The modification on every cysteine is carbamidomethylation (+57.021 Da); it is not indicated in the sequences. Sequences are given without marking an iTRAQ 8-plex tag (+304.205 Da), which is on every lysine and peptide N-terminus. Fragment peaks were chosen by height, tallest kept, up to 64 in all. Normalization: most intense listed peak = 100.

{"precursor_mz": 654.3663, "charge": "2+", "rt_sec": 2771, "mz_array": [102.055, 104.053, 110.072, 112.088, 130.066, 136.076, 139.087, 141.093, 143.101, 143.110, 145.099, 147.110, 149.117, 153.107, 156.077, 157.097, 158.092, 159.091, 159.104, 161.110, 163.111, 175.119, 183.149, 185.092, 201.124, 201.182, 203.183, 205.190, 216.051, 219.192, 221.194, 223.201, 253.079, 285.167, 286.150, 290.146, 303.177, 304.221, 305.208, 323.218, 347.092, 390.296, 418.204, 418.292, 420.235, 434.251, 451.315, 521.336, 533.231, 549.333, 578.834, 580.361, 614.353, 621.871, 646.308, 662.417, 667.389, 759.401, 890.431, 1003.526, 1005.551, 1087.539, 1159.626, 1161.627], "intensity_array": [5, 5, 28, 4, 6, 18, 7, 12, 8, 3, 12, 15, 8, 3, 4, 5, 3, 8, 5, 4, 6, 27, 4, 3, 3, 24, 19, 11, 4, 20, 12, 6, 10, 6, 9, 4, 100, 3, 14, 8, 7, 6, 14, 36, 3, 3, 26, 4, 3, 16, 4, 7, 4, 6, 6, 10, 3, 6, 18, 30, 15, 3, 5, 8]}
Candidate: LMILDDQR
ID confidence: confident
Other candidates: none found
Mods: only the fixed ones
Formula: C49[13C]7H98N15[15N]O17S
Monoisotopic mass: 1306.7222 Da
Intensity explained: 43%
Cleavages seen: 7 of 7
Neutral mass: 1306.718 Da
Explained peaks: 175.119 y1; 303.177 y2; 418.204 y3; 533.231 y4; 646.308 y5; 759.401 y6; 890.431 y7; 418.292 b1; 549.333 b2; 662.417 b3; 1005.551 b6; 158.092 y1-17; 285.167 y2-18; 286.150 y2-17; 390.296 a1; 521.336 a2; 104.053 imm(M); 112.088 imm(R-17); 305.208 whole tag

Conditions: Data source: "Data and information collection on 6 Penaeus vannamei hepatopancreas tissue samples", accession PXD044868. The sample is from Penaeus vannamei. Sample conditions: material: hepatopancreas; treatment: white spot syndrome virus infection; time: 12 h post infection. Enzyme used for proteolysis: trypsin. Instrument | Q Exactive HF.